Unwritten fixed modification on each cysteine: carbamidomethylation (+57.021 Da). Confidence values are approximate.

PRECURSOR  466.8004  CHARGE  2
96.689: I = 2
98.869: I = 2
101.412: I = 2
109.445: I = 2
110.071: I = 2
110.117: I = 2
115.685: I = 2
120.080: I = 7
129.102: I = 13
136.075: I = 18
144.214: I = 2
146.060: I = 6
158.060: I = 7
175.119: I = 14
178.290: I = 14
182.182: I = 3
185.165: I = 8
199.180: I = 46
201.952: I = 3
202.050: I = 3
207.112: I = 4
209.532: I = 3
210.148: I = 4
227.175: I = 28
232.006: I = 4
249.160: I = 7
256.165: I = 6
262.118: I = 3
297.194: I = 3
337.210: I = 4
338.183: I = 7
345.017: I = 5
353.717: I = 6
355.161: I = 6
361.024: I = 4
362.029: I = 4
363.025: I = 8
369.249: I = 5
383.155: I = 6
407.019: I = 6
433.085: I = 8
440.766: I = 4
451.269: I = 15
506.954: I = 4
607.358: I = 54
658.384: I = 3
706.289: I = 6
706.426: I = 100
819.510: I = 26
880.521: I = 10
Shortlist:
  LLVK[Formyl]LYR 45%
  LIVK[Formyl]IYR 45%
The I/L forms fit the peaks equally well.
Measured neutral mass: 931.586 Da
Peak annotations for the leading candidate:
96.689: I = 2 (unassigned)
98.869: I = 2 (unassigned)
101.412: I = 2 (unassigned)
109.445: I = 2 (unassigned)
110.071: I = 2 (unassigned)
110.117: I = 2 (unassigned)
115.685: I = 2 (unassigned)
120.080: I = 7 (unassigned)
129.102: I = 13 (unassigned)
136.075: I = 18 (imm. Y)
144.214: I = 2 (unassigned)
146.060: I = 6 (unassigned)
158.060: I = 7 (unassigned)
175.119: I = 14 (y1)
178.290: I = 14 (unassigned)
182.182: I = 3 (unassigned)
185.165: I = 8 (unassigned)
199.180: I = 46 (a2)
201.952: I = 3 (unassigned)
202.050: I = 3 (unassigned)
207.112: I = 4 (unassigned)
209.532: I = 3 (unassigned)
210.148: I = 4 (unassigned)
227.175: I = 28 (b2)
232.006: I = 4 (unassigned)
249.160: I = 7 (unassigned)
256.165: I = 6 (VK[Formyl] internal)
262.118: I = 3 (unassigned)
297.194: I = 3 (unassigned)
337.210: I = 4 (unassigned)
338.183: I = 7 (y2)
345.017: I = 5 (unassigned)
353.717: I = 6 (y5^2)
355.161: I = 6 (unassigned)
361.024: I = 4 (unassigned)
362.029: I = 4 (unassigned)
363.025: I = 8 (unassigned)
369.249: I = 5 (LVK[Formyl] internal)
383.155: I = 6 (unassigned)
407.019: I = 6 (unassigned)
433.085: I = 8 (unassigned)
440.766: I = 4 (unassigned)
451.269: I = 15 (y3)
506.954: I = 4 (unassigned)
607.358: I = 54 (y4)
658.384: I = 3 (unassigned)
706.289: I = 6 (unassigned)
706.426: I = 100 (y5)
819.510: I = 26 (y6)
880.521: I = 10 (unassigned)

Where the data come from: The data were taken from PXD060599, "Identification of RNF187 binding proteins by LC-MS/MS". Source species: Homo sapiens. The study asks which proteins bind the E3 ubiquitin ligase RNF187 in human spermatogonial stem cells. A human spermatogonial stem cell line was transfected with either a GFP control plasmid or a Flag-RNF187 plasmid. Anti-Flag immunoprecipitates were analysed by in-gel digestion and label-free LC-MS/MS. Sample conditions: strain: human spermatogonial stem cell line; material: cell lysate immunoprecipitate; treatment: Flag-RNF187 bait (anti-Flag IP); genotype: overexpression of Flag-RNF187; medium: DMEM/F-12 with 10% FBS; extract: anti-Flag immunoprecipitation, in-gel tryptic digest. Proteolysis was carried out with trypsin. The instrument used was Orbitrap Fusion Lumos. Charge deconvolution was applied to those fragments whose charge was readable.